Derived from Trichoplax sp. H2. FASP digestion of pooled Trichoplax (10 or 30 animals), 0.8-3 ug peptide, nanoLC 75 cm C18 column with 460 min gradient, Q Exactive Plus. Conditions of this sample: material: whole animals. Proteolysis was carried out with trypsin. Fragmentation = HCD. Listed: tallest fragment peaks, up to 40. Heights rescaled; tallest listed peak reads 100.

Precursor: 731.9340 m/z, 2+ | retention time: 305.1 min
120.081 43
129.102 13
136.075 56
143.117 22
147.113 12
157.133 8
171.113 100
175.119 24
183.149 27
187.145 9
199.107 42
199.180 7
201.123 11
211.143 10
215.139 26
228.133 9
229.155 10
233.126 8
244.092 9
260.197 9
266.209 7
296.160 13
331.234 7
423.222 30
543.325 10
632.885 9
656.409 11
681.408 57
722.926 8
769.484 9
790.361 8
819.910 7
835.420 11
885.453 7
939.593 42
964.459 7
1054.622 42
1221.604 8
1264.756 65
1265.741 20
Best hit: TPPLN[+0.9840]GLILPGITR
Certainty: very high
PTMs: deamidation on N5 | Molecular formula: C67H115N17O19 | Theoretical neutral mass: 1461.8555 Da | Precursor mass error: -1.4 ppm | Bonds covered: 9 of 13 | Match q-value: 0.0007
Fragment annotation: 171.113 = a2, 175.119 = y1, 183.149 = int. PL-CO, 187.145 = int. IT-CO, 199.107 = b2, 211.143 = int. PL, 215.139 = int. IT, 296.160 = b3, 423.222 = int. PPLN[+0.9840], 543.325 = y5, 632.885 = y12 2+, 656.409 = y6, 681.408 = y13 2+, 722.926 = prec-H2O 2+, 769.484 = y7, 939.593 = y9, 1054.622 = y10, 1264.756 = y12